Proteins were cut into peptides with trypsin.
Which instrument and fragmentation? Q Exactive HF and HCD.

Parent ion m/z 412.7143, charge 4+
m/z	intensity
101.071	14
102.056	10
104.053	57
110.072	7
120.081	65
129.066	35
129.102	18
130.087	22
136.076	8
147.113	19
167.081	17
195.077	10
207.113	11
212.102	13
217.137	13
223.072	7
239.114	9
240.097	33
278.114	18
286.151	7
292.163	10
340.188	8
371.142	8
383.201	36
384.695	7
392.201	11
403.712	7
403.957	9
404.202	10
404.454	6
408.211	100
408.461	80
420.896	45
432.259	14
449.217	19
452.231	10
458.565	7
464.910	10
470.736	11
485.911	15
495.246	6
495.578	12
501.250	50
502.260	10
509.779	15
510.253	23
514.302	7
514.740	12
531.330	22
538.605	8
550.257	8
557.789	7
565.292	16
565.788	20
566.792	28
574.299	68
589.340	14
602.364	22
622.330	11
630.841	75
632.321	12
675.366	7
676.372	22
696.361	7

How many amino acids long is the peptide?
The peptide has 13 residues.

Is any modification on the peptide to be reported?
Modifications to report: none.

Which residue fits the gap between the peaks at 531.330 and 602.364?
The peaks are 71.034 apart, matching alanine (A) with residue mass 71.037.

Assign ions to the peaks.
147.113	y1
432.259	y3
531.330	y4
602.364	y5
509.779	y8++
340.188	y8+++
574.299	y9++
383.201	y9+++
630.841	y10++
420.896	y10+++
696.361	y11++
501.250	b4
129.102	y1-H2O
130.087	y1-NH3
514.302	y4-NH3
565.292	y9-H2O++
565.788	y9-NH3++
622.330	y10-NH3++
239.114	b2-H2O
240.097	b2-NH3
371.142	b3-NH3
384.695	b6-H2O++
449.217	b7-H2O++
514.740	b8-H2O++
550.257	b9-H2O++
101.071	a1
408.211	precursor-H2O++++
408.461	precursor-NH3++++
286.151	int(ER)
102.056	imm E
104.053	imm M

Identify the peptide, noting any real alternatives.
  QQMLEREMAVREK (confident)

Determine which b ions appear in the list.
b4.

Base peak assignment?
Ion: precursor-H2O++++. m/z: 408.211. Corresponds to the whole peptide after loss of water.

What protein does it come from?
Spectrin beta chain (Sptbn2, Q68FG2), residues 1425 to 1437.